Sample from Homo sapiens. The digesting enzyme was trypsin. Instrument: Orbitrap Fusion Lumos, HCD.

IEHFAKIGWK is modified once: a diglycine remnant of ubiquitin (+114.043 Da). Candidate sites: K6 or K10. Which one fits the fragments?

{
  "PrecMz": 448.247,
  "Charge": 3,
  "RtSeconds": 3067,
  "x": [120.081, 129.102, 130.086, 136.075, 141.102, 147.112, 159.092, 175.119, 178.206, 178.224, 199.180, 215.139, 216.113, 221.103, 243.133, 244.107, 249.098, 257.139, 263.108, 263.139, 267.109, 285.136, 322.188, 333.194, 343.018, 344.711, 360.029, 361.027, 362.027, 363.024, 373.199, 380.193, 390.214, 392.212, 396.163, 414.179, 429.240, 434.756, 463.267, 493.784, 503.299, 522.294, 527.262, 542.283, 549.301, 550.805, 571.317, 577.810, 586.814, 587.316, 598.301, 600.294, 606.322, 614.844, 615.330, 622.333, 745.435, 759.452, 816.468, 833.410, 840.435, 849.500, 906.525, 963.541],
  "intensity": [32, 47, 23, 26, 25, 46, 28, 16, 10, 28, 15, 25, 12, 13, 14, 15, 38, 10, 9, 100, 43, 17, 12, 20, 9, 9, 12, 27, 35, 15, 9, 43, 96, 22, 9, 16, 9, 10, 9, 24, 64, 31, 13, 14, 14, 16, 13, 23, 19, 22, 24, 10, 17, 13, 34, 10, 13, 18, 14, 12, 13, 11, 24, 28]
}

IEHFAK(gg)IGWK, with K6 as the site. For y1 at 147.112, y3 at 390.214 and y4 at 503.299, K6 gives a match and placement on K10 gives none.

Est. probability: 99%
Peak assignments:
| m/z | ion |
|---|---|
| 390.21 | y3 |
| 503.30 | y4 |
| 129.10 | y1-H2O |
| 147.11 | y1 |
| 380.19 | b3 |
| 615.33 | y9++ |
| 120.08 | imm. F |
| 963.54 | y7 |
| 159.09 | imm. W |
| 215.14 | a2 |
| 598.30 | b5 |
| 130.09 | y1-NH3 |
| 333.19 | y2 |
| 606.32 | y9-H2O++ |
| 550.81 | y8++ |
| 414.18 | internal EHF |
| 542.28 | y8-NH3++ |
| 816.47 | y6 |
| 243.13 | b2 |
| 745.44 | y5 |
| 840.44 | b6 |
| 527.26 | b4 |